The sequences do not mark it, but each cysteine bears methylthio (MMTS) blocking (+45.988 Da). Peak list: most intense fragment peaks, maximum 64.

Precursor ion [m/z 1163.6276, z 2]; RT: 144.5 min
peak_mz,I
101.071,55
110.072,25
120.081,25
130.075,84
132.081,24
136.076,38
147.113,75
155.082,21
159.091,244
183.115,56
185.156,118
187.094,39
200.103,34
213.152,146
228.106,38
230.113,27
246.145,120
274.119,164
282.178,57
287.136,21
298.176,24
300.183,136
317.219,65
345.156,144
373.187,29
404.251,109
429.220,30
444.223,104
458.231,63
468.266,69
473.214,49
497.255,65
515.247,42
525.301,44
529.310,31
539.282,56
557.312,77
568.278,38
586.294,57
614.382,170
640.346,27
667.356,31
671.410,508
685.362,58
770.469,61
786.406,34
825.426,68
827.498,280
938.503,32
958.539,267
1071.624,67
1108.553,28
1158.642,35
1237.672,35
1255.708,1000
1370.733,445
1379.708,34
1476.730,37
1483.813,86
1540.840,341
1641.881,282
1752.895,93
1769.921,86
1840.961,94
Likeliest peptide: IVSWAQTGIDPSIMGVGPISAVK [secure]
Mods: none | Error: +0.2 ppm | Intensity explained: 79% | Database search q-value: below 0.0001 | Source protein: Acetyl-CoA acetyltransferase 2 (ACAT2, A0A8V0XH76) | Precursor neutral mass: 2325.241 Da
Fragment matches: y1+ +K = 147.113; y3+ +AV = 317.219; y4+ +S = 404.251; y6+ +PI = 614.382; y7+ +G = 671.410; y8+ +V = 770.469; y9+ +G = 827.498; y10+ +M = 958.539; y11+ +I = 1071.624; y12+ +S = 1158.642; y13+ +P = 1255.708; y14+ +D = 1370.733; y15+ +I = 1483.813; y16+ +G = 1540.840; y17+ +T = 1641.881; y18+ +Q = 1769.921; y19+ +A = 1840.961; b5+ = 557.312; b6+ +Q = 685.362; b7+ +T = 786.406; y18-NH3+ = 1752.895; b3-H2O+ = 282.178; b4-H2O+ = 468.266; b6-H2O+ = 667.356; b8-H2O+ = 825.426; b9-H2O+ = 938.503; a5+ = 529.310; GP internal = 155.082; AQ internal = 200.103; QT internal = 230.113; SW internal = 274.119; QTG internal = 287.136; PSI internal = 298.176; SWA internal = 345.156; VSW internal = 373.187; VSWA internal = 444.223; SWAQ internal = 473.214; immonium Q = 101.071; immonium W = 159.091

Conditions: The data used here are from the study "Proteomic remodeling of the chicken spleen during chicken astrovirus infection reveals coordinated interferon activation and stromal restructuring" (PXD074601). The sample was obtained from Gallus gallus. Spleen homogenized in SDS buffer, FASP digestion with trypsin/LysC after TCEP reduction and MMTS alkylation; nanoAcquity UPLC RP-18 160 min gradient, Q Exactive, data-dependent top-12 MS/MS, label-free quantification. Sample details: strain: specific-pathogen-free White Leghorn; material: spleen; time: 4 days post-infection. Digestion: trypsin. Data acquired on Q Exactive.